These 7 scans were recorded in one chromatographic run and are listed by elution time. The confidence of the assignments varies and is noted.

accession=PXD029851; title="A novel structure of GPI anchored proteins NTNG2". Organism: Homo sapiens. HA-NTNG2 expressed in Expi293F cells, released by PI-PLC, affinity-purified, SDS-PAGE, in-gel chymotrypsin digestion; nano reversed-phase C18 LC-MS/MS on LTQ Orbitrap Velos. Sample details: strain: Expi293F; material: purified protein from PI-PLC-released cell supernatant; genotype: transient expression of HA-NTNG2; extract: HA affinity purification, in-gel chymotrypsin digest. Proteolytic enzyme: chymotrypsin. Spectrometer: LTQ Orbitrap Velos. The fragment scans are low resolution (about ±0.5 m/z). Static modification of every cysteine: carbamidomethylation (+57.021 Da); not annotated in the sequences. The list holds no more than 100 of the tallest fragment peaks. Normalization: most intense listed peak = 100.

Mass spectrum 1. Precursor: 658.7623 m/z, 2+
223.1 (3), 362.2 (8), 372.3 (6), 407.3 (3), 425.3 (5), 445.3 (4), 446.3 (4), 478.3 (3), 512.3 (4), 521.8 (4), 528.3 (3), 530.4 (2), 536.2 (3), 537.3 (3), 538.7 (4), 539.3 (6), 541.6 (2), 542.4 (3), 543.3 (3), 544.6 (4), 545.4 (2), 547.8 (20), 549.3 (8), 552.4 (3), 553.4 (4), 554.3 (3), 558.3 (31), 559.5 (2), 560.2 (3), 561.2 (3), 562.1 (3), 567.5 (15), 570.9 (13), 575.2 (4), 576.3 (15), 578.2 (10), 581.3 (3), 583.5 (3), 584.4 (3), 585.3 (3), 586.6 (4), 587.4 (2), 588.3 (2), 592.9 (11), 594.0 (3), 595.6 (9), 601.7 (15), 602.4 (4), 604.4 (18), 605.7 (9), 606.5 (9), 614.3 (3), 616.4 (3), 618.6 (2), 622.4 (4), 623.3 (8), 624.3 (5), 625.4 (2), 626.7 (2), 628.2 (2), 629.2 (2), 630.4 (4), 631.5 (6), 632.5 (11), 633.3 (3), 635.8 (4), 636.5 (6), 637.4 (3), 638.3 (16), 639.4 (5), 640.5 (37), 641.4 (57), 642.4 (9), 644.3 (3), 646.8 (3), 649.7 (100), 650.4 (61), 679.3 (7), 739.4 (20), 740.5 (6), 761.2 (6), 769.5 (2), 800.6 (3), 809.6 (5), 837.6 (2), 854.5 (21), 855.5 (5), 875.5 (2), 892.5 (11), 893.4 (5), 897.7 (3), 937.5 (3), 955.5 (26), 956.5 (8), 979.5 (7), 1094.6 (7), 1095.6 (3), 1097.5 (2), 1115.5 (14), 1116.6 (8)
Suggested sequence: NSCTDTGRSDGF (99%)
Molecular formula: C50H77N17O23S; Species: Homo sapiens; Order taken from the database: none
Explained peaks: 223.1 (y2+), 425.3 (y4+), 581.3 (y5+), 638.3 (y6+), 739.4 (y7+), 854.5 (y8+), 955.5 (y9+), 1115.5 (y10+), 558.3 (y10++), 601.7 (y11++), 362.2 (b3+), 578.2 (b5+), 679.3 (b6+), 892.5 (b8+), 979.5 (b9+), 547.8 (b10++), 576.3 (b11++), 937.5 (y9-H2O+), 1097.5 (y10-H2O+), 549.3 (y10-H2O++), 592.9 (y11-H2O++), 445.3 (b4-H2O+), 560.2 (b5-H2O+), 561.2 (b5-NH3+), 649.7 (p-H2O++), 639.4 (y6+ 13C), 740.5 (y7+ 13C), 855.5 (y8+ 13C), 893.4 (b8+ 13C), 956.5 (y9+ 13C), 1116.6 (y10+ 13C)

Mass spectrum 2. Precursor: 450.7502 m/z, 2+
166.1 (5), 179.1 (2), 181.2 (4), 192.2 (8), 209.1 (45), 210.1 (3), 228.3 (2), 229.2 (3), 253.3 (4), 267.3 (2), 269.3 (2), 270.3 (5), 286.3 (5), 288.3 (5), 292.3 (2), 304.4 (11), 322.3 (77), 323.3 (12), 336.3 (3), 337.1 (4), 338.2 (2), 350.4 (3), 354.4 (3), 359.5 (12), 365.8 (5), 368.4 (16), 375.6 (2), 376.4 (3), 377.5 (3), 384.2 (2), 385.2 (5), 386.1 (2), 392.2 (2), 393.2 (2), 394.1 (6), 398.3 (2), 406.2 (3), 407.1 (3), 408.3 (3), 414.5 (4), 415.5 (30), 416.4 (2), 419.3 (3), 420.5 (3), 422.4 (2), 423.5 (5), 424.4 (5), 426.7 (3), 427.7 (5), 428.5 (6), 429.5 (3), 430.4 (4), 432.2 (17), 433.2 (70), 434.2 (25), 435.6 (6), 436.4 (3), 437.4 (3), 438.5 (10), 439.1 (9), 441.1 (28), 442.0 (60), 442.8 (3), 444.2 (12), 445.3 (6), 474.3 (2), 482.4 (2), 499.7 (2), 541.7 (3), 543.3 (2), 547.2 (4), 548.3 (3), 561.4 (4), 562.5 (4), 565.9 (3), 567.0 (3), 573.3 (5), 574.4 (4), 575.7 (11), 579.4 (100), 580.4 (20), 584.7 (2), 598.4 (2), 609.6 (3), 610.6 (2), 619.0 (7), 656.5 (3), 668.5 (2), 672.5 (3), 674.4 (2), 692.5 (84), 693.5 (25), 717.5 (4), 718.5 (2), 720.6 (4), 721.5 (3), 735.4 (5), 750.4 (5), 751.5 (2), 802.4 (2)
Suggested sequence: AHLPKSTF (99%)
Molecular formula: C42H65N11O11; Species: Homo sapiens; Order taken from the database: K5-S6
Explained peaks: 166.1 (y1+), 267.3 (y2+), 482.4 (y4+), 579.4 (y5+), 692.5 (y6+), 415.5 (y7++), 209.1 (b2+), 322.3 (b3+), 419.3 (b4+), 735.4 (b7+), 368.4 (b7++), 304.4 (b3-H2O+), 717.5 (b7-H2O+), 181.2 (a2+), 442.0 (p-H2O++), 580.4 (y5+ 13C), 693.5 (y6+ 13C)

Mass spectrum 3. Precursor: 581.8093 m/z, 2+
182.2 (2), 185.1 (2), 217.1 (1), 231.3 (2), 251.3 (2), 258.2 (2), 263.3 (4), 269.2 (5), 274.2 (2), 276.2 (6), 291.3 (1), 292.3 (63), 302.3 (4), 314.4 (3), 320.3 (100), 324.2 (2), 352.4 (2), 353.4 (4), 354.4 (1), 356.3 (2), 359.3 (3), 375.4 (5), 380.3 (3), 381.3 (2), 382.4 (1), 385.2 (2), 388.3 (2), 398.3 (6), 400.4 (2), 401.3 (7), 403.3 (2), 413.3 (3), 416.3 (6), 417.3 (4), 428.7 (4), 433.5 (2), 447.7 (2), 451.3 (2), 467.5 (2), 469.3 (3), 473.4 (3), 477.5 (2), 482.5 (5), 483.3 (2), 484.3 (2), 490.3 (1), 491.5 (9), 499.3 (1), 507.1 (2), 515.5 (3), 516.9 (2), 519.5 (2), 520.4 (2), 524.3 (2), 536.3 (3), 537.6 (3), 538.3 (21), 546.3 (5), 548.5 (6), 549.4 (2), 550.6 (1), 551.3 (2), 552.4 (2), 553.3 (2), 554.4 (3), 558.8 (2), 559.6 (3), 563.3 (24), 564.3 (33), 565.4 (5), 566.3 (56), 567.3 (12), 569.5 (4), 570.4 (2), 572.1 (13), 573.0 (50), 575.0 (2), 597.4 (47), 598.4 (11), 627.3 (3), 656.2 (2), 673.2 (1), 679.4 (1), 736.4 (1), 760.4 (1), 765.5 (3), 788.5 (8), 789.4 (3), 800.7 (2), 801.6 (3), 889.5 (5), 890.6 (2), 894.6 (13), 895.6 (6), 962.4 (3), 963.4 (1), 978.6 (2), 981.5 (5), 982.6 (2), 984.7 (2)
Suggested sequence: LAKGNIPAESY (99%)
Molecular formula: C52H83N13O17; Species: Homo sapiens; Order taken from the database: L1-N5
Explained peaks: 269.2 (y2+), 398.3 (y3+), 469.3 (y4+), 566.3 (y5+), 484.3 (b5+), 597.4 (b6+), 765.5 (b8+), 894.6 (b9+), 981.5 (b10+), 491.5 (b10++), 380.3 (y3-H2O+), 353.4 (b4-NH3+), 573.0 (p-H2O++), 567.3 (y5+ 13C), 598.4 (b6+ 13C), 895.6 (b9+ 13C), 982.6 (b10+ 13C)

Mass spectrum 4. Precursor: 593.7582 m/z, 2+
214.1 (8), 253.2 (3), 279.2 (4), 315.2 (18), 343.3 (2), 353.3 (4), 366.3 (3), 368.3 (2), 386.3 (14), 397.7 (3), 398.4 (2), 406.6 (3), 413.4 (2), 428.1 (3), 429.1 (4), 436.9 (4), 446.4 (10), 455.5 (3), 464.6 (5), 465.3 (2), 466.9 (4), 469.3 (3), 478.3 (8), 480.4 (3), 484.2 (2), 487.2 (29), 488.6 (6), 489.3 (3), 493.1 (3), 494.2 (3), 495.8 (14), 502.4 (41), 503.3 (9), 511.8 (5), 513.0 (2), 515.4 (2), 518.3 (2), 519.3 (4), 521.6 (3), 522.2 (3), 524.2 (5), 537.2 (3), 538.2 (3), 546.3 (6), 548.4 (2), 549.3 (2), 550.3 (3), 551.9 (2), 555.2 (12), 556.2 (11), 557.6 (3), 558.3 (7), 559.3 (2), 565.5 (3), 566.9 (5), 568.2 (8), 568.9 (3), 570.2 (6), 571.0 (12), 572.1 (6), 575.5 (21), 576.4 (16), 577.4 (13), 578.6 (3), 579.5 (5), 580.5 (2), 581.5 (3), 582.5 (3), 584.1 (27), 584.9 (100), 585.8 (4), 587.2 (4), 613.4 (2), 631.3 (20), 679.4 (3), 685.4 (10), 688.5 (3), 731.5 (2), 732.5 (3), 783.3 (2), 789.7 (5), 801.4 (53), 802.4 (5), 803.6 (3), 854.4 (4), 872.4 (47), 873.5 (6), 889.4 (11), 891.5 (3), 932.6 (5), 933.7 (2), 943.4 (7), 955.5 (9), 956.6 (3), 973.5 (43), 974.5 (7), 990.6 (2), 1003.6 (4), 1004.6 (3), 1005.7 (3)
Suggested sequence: none found

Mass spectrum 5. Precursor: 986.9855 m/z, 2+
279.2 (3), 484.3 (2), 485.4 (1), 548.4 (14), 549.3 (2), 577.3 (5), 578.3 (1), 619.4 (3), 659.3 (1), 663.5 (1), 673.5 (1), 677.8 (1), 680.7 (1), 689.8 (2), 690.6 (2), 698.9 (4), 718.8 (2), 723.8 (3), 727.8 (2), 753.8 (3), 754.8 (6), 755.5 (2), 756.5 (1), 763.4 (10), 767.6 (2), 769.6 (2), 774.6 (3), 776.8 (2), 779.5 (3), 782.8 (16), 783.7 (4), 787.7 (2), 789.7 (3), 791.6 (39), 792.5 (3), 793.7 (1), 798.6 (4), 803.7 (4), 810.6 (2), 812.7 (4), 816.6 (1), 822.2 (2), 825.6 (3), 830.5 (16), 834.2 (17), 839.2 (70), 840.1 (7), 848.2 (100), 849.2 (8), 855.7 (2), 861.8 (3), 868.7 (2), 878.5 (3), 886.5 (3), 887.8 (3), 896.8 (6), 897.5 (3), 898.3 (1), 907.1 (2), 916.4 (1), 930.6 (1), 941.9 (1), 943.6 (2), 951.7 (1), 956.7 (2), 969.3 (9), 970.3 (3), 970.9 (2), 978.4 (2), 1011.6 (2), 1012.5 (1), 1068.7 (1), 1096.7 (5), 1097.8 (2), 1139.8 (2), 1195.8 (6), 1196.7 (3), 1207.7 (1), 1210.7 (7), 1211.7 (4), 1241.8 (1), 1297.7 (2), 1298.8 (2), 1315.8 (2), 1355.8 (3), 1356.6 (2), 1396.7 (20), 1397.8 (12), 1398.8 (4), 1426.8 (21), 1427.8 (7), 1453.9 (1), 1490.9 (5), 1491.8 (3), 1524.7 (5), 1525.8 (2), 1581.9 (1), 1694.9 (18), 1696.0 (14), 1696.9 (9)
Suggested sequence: AAGCGQNPVRQASVGAGIPY (99%)
Molecular formula: C83H133N27O27S; Species: Homo sapiens; Order taken from the database: A1-Q11, S13-V14, G15-A16, P19-Y20
Explained peaks: 279.2 (y2+), 577.3 (y6+), 763.4 (y8+), 834.2 (y9+), 1210.7 (b12+), 1396.7 (b14+), 1524.7 (b16+), 791.6 (b17++), 1694.9 (b18+), 848.2 (b18++), 839.2 (b18-H2O++), 578.3 (y6+ 13C), 1211.7 (b12+ 13C), 1397.8 (b14+ 13C), 1525.8 (b16+ 13C), 1696.0 (b18+ 13C)

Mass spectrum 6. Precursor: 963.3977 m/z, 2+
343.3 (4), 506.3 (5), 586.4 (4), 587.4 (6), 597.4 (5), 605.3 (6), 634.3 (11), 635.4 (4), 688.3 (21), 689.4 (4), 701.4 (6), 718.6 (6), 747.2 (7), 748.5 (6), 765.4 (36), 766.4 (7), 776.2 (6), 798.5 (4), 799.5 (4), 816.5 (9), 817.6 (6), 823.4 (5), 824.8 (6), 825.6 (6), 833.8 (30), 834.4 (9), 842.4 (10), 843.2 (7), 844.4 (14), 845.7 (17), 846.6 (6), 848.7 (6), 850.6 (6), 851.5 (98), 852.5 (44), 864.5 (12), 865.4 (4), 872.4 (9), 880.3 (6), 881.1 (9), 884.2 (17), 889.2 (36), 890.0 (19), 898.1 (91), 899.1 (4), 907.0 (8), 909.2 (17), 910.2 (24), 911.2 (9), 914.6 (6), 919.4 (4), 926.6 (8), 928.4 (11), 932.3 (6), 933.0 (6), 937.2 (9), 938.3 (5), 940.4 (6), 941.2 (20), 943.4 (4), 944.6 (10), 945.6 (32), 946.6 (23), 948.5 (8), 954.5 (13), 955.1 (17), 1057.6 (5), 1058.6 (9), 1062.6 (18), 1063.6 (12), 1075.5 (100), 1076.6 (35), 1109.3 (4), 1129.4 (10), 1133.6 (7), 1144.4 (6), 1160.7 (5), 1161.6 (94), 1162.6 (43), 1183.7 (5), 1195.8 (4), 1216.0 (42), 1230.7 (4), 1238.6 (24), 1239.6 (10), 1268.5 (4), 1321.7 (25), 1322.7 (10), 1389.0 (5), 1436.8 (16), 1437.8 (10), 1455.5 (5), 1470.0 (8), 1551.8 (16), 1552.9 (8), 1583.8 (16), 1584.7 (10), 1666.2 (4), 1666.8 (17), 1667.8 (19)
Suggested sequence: WRQGCYPNVCDDDQL (99%)
Molecular formula: C80H116N24O28S2; Species: Homo sapiens; Order taken from the database: W1-R2, Q3-C5
Explained peaks: 605.3 (y5+), 765.4 (y6+), 864.5 (y7+), 1075.5 (y9+), 1238.6 (y10+), 1583.8 (y13+), 343.3 (b2+), 688.3 (b5+), 851.5 (b6+), 948.5 (b7+), 1062.6 (b8+), 1161.6 (b9+), 1321.7 (b10+), 1436.8 (b11+), 1551.8 (b12+), 1666.8 (b13+), 898.1 (b14++), 1057.6 (y9-H2O+), 834.4 (b6-NH3+), 1133.6 (a9+), 954.5 (p-H2O++), 689.4 (b5+ 13C), 766.4 (y6+ 13C), 852.5 (b6+ 13C), 865.4 (y7+ 13C), 1063.6 (b8+ 13C), 1076.6 (y9+ 13C), 1162.6 (b9+ 13C), 1239.6 (y10+ 13C), 1322.7 (b10+ 13C), 1437.8 (b11+ 13C), 1552.9 (b12+ 13C), 1584.7 (y13+ 13C), 1667.8 (b13+ 13C)

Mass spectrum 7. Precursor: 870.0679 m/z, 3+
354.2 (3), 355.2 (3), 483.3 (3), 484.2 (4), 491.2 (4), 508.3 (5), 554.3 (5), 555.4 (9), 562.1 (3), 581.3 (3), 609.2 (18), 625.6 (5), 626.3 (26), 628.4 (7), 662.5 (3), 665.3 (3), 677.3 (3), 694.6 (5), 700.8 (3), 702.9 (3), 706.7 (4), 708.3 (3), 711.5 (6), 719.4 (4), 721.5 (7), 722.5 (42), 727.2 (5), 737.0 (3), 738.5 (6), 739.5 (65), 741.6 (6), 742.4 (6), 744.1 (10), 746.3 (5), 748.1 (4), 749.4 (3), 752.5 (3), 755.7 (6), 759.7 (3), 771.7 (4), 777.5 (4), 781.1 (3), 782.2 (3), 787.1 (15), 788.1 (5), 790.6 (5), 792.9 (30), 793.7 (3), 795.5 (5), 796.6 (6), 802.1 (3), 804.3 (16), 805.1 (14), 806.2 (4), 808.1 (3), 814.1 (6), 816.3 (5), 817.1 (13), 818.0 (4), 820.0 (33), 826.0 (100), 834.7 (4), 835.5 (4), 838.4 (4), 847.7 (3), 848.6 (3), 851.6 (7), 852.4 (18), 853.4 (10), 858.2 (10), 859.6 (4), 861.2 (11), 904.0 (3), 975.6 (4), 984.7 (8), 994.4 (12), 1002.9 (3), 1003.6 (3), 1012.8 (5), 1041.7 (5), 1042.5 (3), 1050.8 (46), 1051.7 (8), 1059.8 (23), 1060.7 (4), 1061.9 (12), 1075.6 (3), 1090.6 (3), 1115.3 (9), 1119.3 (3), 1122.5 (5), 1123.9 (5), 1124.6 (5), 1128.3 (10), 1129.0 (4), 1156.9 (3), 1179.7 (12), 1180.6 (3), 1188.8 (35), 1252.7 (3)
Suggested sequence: (-17.03)-QGAGGPGPGGFGAQGPKGGSGSGPTIEEVD (99%)
Molecular formula: C110H166N32O42; Species: Homo sapiens; Order taken from the database: Q1-G5, P6-G7, P8-G10, F11-A13, G15-G19, S20-I26, V29-D30
Explained peaks: 1090.6 (y11+), 744.1 (y16++), 1128.3 (y25++), 354.2 (b5+), 508.3 (b7+), 719.4 (b10+), 994.4 (b13+), 1122.5 (b14+), 1059.8 (b26++), 1188.8 (b28++), 722.5 (b18-H2O++), 1115.3 (b27-H2O++), 1050.8 (y23++ or b26-H2O++), 1179.7 (b28-H2O++ or b15+)